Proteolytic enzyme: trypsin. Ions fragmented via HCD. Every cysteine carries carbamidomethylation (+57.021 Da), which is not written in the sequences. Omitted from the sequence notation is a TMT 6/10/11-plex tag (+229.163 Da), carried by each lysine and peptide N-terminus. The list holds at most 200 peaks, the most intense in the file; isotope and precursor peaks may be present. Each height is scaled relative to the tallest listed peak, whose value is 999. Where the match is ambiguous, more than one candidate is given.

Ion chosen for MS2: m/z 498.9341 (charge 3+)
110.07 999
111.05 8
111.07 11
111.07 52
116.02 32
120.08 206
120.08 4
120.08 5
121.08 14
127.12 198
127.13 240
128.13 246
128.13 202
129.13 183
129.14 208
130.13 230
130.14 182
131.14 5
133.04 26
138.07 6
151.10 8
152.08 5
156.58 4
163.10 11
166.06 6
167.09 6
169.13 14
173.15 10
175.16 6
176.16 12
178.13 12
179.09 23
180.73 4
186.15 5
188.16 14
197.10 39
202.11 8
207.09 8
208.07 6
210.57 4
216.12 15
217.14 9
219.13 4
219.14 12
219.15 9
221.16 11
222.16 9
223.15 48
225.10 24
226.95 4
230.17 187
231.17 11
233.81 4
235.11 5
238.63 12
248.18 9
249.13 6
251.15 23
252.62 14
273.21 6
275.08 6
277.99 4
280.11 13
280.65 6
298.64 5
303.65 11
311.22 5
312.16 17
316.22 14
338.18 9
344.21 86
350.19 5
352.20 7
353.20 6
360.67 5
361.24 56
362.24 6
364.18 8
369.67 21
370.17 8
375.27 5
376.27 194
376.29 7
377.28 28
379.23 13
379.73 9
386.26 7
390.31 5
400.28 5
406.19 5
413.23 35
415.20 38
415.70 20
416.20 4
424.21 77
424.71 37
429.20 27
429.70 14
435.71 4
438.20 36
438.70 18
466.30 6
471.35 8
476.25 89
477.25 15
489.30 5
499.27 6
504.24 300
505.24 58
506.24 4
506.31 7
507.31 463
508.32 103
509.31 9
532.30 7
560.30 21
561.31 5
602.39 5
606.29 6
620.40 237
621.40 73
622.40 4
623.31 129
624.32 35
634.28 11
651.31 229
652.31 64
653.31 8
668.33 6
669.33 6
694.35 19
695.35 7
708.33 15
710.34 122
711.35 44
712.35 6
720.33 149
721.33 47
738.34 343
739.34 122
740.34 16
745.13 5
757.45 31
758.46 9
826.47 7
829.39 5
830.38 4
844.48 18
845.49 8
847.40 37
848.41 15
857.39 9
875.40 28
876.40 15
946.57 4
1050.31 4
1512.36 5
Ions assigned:
376.27,y1 +K
507.31,y2 +M
620.40,y3 +L
757.45,y4 +H
379.23,y4++
844.48,y5 +S
344.21,b1 +N
504.24,b2 +C
651.31,b3 +F
738.34,b4 +S
875.40,b5 +H
438.20,b5++
489.30,y2-H2O
602.39,y3-H2O
826.47,y5-H2O
634.28,b3-NH3
720.33,b4-H2O
857.39,b5-H2O
429.20,b5-H2O++
316.22,a1
476.25,a2
623.31,a3
710.34,a4
847.40,a5
197.10,int. SH-CO
207.09,int. SH-H2O
223.15,int. HL-CO
225.10,int. SH
235.11,int. FS
251.15,int. HL
338.18,int. SHL
110.07,imm(H)
120.08,imm(F)
133.04,imm(C(cam))
230.17,cleaved tag
127.12,reporter ion
127.13,reporter ion
128.13,reporter ion
128.13,reporter ion
129.13,reporter ion
129.14,reporter ion
130.13,reporter ion
130.14,reporter ion
131.14,reporter ion
111.07,imm(H) iso1
121.08,imm(F) iso1
231.17,cleaved tag iso1
377.28,y1 iso1
379.73,y4++ iso1
429.70,b5-H2O++ iso1
438.70,b5++ iso1
477.25,a2 iso1
505.24,b2 iso1
508.32,y2 iso1
621.40,y3 iso1
624.32,a3 iso1
652.31,b3 iso1
653.31,b3 iso2
711.35,a4 iso1
712.35,a4 iso2
721.33,b4-H2O iso1
739.34,b4 iso1
740.34,b4 iso2
758.46,y4 iso1
845.49,y5 iso1
848.41,a5 iso1
876.40,b5 iso1
Matches:
1. NCFSHLMK: secure, 99%
Chemical formula: C60[13C]8H109N15[15N]2O16S2 | Monoisotopic mass: 1493.7889 Da | Bonds covered: 7 of 7 | Precursor neutral mass: 1493.780 Da | Residues whose order the peaks leave open: none